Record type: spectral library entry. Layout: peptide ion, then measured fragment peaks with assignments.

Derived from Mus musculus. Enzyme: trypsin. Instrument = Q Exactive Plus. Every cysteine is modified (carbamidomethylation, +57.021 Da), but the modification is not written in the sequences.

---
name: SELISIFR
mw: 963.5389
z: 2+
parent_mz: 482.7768
masses: [69.070, 70.066, 71.050, 72.081, 74.061, 84.045, 84.081, 85.029, 86.097, 87.056, 97.065, 97.492, 99.044, 101.060, 101.071, 102.055, 109.065, 110.072, 111.044, 111.081, 113.060, 115.076, 115.087, 120.081, 123.081, 126.055, 129.102, 130.086, 136.075, 139.075, 143.118, 144.065, 147.112, 154.050, 156.077, 158.092, 159.112, 169.086, 171.076, 173.129, 175.119, 183.113, 189.087, 199.180, 201.123, 204.134, 217.081, 227.175, 229.119, 261.154, 296.196, 305.159, 312.156, 322.186, 330.165, 400.717, 435.274, 443.207, 447.256, 505.280, 522.303, 635.386, 703.374, 748.469]
heights: [2, 22, 2, 29, 7, 8, 13, 2, 100, 2, 9, 2, 3, 5, 5, 9, 6, 10, 2, 2, 6, 2, 2, 16, 7, 6, 14, 2, 8, 2, 2, 2, 6, 9, 2, 2, 2, 3, 8, 4, 16, 2, 41, 13, 6, 2, 72, 3, 2, 2, 3, 10, 2, 2, 20, 3, 3, 2, 2, 2, 58, 40, 4, 44]
ion: [null, null, null, null, null, "imm E-H2O", null, null, "imm L/I", null, null, null, null, null, null, "imm E", null, null, null, null, null, null, null, "imm F", null, null, null, null, null, null, null, null, null, null, null, "y1-NH3", null, null, null, "internal IS-CO", "y1", "internal IS-H2O", "a2", "internal LI-CO", "internal IS", null, "b2", "internal LI", null, null, null, "y2-NH3", "b3-H2O", "y2", "b3", null, "y3", null, null, "y4-NH3", "y4", "y5", null, "y6"]
Assignment confidence: high

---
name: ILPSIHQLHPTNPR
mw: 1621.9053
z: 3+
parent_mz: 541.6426
masses: [120.081, 129.102, 130.086, 136.075, 147.112, 156.076, 159.112, 171.112, 173.128, 175.118, 180.102, 183.149, 185.091, 185.164, 187.107, 189.086, 197.127, 198.057, 199.107, 199.180, 201.123, 203.102, 211.143, 213.159, 227.174, 258.144, 262.117, 263.139, 266.123, 272.171, 294.180, 310.213, 312.191, 322.186, 331.175, 383.264, 404.190, 411.259, 466.249, 496.348, 506.333, 517.274, 524.343, 532.284, 550.292, 563.294, 584.312, 630.358, 631.352, 650.349, 698.876, 708.321, 721.366, 747.357, 755.395, 759.412, 813.427, 818.429, 834.452, 838.451, 894.418, 895.421, 962.514, 968.406]
heights: [71, 39, 16, 33, 26, 7, 50, 10, 8, 30, 7, 10, 22, 7, 12, 8, 8, 10, 15, 23, 11, 19, 11, 11, 7, 7, 10, 26, 8, 7, 8, 17, 66, 22, 11, 21, 8, 100, 10, 10, 8, 10, 23, 19, 15, 8, 34, 11, 8, 10, 18, 8, 20, 8, 12, 12, 9, 8, 12, 10, 12, 12, 12, 8]
ion: [null, null, null, null, null, null, null, null, null, "y1", null, null, null, null, null, null, null, null, null, "a2", null, null, null, null, "b2", null, null, null, null, "y2", null, null, null, null, null, "a4", null, "b4", "y12+++", "a5", "b5-H2O", null, "b5", null, "y9++", "internal PSIHQ", "y5", null, null, "y11++", "y12++", null, "y6", null, null, null, null, null, "y7", null, null, null, "y8", null]
Assignment confidence: high

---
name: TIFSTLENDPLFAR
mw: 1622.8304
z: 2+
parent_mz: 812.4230
masses: [120.081, 142.122, 143.118, 169.133, 171.078, 175.119, 187.144, 197.129, 207.112, 211.143, 215.138, 217.096, 233.164, 235.107, 243.133, 246.155, 284.159, 300.133, 317.184, 318.144, 326.168, 336.153, 344.192, 358.212, 362.206, 367.196, 385.208, 393.223, 431.226, 449.236, 506.313, 514.263, 515.257, 532.273, 543.331, 566.364, 586.331, 603.359, 627.344, 696.347, 705.356, 718.390, 719.379, 815.407, 832.270, 832.428, 943.456, 961.472, 1074.554, 1175.602, 1226.618, 1244.627, 1245.621, 1262.634, 1373.681, 1392.693, 1409.703]
heights: [22, 1, 2, 2, 1, 9, 72, 1, 2, 1, 39, 3, 2, 4, 1, 8, 1, 6, 1, 12, 1, 2, 1, 2, 7, 2, 2, 8, 5, 1, 1, 7, 2, 3, 1, 2, 2, 100, 1, 1, 1, 8, 1, 1, 1, 22, 2, 41, 27, 21, 4, 1, 1, 26, 1, 2, 26]
ion: ["imm F", null, null, null, null, "y1", "a2", "b2-H2O", "internal FS-CO", "internal PL", "b2", "internal FS-H2O", null, "internal FS", "internal LE", "y2", null, null, null, "internal FST-H2O", "internal DPL", "internal FST", "b3-H2O", "internal PLF", "b3", null, null, "y3", "b4-H2O", "b4", null, null, null, "b5-H2O", null, null, "y5-NH3", "y5", null, "y12-H2O++", "y12++", "y6", null, "y7-NH3", null, "y7", "y8-H2O", "y8", "y9", "y10", null, "y11-H2O", "y11-H2O M+1", "y11", null, null, "y12"]
Assignment confidence: high

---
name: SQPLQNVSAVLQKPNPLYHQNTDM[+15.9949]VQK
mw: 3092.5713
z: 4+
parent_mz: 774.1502
masses: [214.118, 216.097, 233.128, 239.149, 240.133, 242.149, 243.108, 257.160, 258.143, 339.201, 453.244, 521.274, 535.291, 552.316, 558.757, 599.826, 611.299, 643.297, 643.799, 710.375, 720.375, 720.625, 720.886, 745.357, 755.061, 776.734, 787.396, 809.450, 818.904, 850.905, 863.458, 882.956, 884.780, 890.121, 890.451, 914.949, 960.167, 960.507, 960.827, 962.457, 970.473, 979.458, 1003.528, 1026.478, 1035.519, 1085.053, 1116.508, 1120.571, 1123.508, 1124.530, 1132.086, 1132.605, 1133.091, 1146.531, 1164.103, 1213.628, 1222.576, 1270.657, 1271.150, 1279.573, 1489.688, 1636.803, 1700.783, 1701.812]
heights: [9, 100, 8, 14, 22, 34, 14, 17, 35, 53, 38, 14, 18, 42, 18, 23, 17, 9, 61, 17, 32, 36, 26, 17, 8, 19, 9, 26, 21, 73, 13, 16, 24, 9, 17, 16, 20, 44, 28, 17, 14, 17, 17, 9, 37, 16, 30, 21, 20, 9, 14, 30, 14, 18, 45, 8, 16, 9, 17, 21, 15, 14, 34, 23]
ion: [null, "b2", null, null, null, null, null, "y2-H2O", "y2-NH3", "internal QPL", "internal PLQN", "y4", null, "internal PLQNV", "y9++", null, null, null, null, null, "y25++++", "y25++++ M+1", null, "y12++", null, null, "y7-CH4SO", null, "y14-CH4SO++", "y14++", null, "y15-CH4SO++", null, "y23+++", "y23+++ M+1", "y15++", "y25+++", "y25+++ M+1", null, null, "y16-NH3++", "y8", "y17-CH4SO++", null, "y17++", "y18++", "y9", "y19++", null, null, "y20-CH4SO++", null, null, null, "y20++", "y21++", null, "y22++", "y22++ M+1", "y10", null, "y14-CH4SO", null, null]
Assignment confidence: high